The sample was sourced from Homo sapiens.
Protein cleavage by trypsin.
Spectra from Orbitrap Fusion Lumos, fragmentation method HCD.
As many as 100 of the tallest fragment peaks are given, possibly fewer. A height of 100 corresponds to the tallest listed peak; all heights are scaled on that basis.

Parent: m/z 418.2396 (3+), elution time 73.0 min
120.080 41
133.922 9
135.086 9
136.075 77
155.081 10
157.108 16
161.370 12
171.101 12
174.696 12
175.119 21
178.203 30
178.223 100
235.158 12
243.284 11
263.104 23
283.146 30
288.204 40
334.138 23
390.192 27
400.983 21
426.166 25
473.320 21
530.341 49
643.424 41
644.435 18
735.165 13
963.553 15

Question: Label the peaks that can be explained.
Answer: imm(F) (120.08); imm(Y) (136.08); y1-H2O (157.11); y1 (175.12); internal-FD (263.10); a2 (283.15); y2 (288.20); internal-FDA (334.14); b3 (426.17); y3 (530.34); y4 (643.42)

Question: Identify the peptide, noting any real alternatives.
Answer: {"YFDALLK[GG]LR": 0.99}

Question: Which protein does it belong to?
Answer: Ras GTPase-activating-like protein IQGAP3 (IQGAP3, Q86VI3), residues 484 to 492.